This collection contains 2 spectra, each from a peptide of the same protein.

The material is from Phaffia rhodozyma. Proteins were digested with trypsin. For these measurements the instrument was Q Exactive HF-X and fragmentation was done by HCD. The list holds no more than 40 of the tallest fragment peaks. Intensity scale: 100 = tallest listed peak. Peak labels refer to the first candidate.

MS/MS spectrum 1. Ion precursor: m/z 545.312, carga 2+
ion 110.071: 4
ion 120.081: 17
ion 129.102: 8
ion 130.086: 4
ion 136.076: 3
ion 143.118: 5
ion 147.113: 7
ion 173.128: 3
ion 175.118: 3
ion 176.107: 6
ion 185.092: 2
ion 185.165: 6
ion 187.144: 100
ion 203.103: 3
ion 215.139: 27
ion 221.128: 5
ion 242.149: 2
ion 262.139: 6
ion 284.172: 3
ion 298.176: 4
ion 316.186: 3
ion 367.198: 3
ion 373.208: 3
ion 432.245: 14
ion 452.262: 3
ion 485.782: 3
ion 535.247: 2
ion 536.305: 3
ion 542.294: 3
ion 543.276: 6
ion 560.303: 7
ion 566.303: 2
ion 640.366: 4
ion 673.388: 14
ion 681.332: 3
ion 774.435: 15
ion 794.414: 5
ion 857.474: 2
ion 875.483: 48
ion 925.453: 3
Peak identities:
- 147.11: y1
- 262.14: y2
- 432.25: y4
- 560.30: y5
- 673.39: y6
- 774.44: y7
- 875.48: y8
- 215.14: b2
- 316.19: b3
- 129.10: y1-18
- 130.09: y1-17
- 542.29: y5-18
- 543.28: y5-17
- 857.47: y8-18
- 485.78: y9-18(2+)
- 298.18: b3-18
- 640.37: b6-18
- 187.14: a2
- 536.31: precursor-18(2+)
- 185.09: internal TT-18
- 203.10: internal TT
- 242.15: internal LQ
Matches: {"TLTTLQGLDK": 0.99}

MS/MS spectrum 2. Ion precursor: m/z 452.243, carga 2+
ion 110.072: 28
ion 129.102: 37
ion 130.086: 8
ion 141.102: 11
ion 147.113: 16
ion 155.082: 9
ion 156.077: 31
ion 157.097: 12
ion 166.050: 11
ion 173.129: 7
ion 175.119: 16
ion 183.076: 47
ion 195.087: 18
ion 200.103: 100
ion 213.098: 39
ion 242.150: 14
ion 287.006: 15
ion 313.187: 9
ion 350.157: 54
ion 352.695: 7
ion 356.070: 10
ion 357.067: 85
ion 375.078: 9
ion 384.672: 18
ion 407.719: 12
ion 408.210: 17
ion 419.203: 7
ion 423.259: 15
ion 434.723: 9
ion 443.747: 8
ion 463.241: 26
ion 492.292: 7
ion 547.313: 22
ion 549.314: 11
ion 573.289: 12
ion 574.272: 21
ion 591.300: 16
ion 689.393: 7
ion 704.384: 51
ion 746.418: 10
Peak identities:
- 156.08: y1
- 213.10: y2
- 350.16: y3
- 463.24: y4
- 591.30: y5
- 704.38: y6
- 352.70: y6(2+)
- 200.10: b2
- 313.19: b3
- 195.09: y2-18
- 574.27: y5-17
- 408.21: y7-17(2+)
- 183.08: b2-17
- 242.15: internal QI
- 492.29: internal IQIH
- 110.07: immonium H
Matches: {"AQIQIHGH": 0.99}

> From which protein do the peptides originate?
Translation initiation factor 1 (EIF-1/SUI1) (A0A0F7SUM9).

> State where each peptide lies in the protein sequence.
TLTTLQGLDK (78-87), AQIQIHGH (145-152).

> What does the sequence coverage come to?
Coverage = 18/152 residues = 12%.